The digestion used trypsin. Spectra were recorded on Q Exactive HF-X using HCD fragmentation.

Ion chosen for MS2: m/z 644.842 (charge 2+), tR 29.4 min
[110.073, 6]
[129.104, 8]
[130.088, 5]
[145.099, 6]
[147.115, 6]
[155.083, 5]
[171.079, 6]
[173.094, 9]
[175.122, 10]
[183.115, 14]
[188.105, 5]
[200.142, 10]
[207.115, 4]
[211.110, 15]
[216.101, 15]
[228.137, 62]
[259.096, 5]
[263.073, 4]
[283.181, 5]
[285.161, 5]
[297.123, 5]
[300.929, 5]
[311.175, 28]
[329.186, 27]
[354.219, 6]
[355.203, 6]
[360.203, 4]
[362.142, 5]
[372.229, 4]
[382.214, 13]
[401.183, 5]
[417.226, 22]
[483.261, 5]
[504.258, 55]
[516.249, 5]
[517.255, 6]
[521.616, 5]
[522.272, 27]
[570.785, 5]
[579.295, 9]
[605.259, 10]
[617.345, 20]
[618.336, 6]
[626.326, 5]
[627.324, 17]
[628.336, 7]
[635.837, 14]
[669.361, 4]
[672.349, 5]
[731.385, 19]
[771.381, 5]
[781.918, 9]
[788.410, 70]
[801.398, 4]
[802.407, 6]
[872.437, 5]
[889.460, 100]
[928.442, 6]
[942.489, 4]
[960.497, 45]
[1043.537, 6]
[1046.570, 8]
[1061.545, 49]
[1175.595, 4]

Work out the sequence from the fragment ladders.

The 2+ precursor at m/z 644.842 corresponds to a neutral mass of 1287.669 Da.

y ions: C-terminus first, starting mass water plus a proton (19.018):
y1 175.122: +156.104 = R
y3 360.203: +185.081 = a gap that fits A + N, or G + Q (order open)
y4 417.226: +57.023 = G
y5 504.258: +87.032 = S
y6 617.345: +113.087 = L/I
y7 731.385: +114.040 = N
y8 788.410: +57.025 = G
y9 889.460: +101.050 = T
y10 960.497: +71.037 = A
y11 1061.545: +101.048 = T
y12 1175.595: +114.050 = N
Whole peptide (MH+) minus the last y ion: 113.08 = L/I

b ladder as read from the N-terminus, with a proton (1.007) as the base:
b2 228.137: +227.130 = a gap that fits A + R, or L/I + N, or Q + V (order open)
b3 329.186: +101.049 = T

Partial sequence: LNTATGNLSG[185.081]R. L is written for L/I.

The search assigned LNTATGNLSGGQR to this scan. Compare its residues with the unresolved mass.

Gap 185.081 -> GQ (185.080)
Whole peptide: calculated 1287.653 Da, measured 1287.669.

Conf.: 99%
Ion assignments: y9 (889.460); y8 (788.410); b2 (228.137); y5 (504.258); y11 (1061.545); y10 (960.497); b3-18 (311.175); b3 (329.186); y11-18^2+ (522.272); y4 (417.226); y6 (617.345); y7 (731.385); b2-17 (211.110); int. NT (216.101); prec-18^2+ (635.837); b4-18 (382.214); y1 (175.122); a2 (200.142); y12-18^2+ (579.295); int. TA (173.094); int. TA-28 (145.099); y11-18 (1043.537); int. TA-18 (155.083); b5-18 (483.261); int. GNL (285.161); int. NT-28 (188.105); y8-17 (771.381); y9-17 (872.437); y10-18 (942.489); y12 (1175.595); y3 (360.203)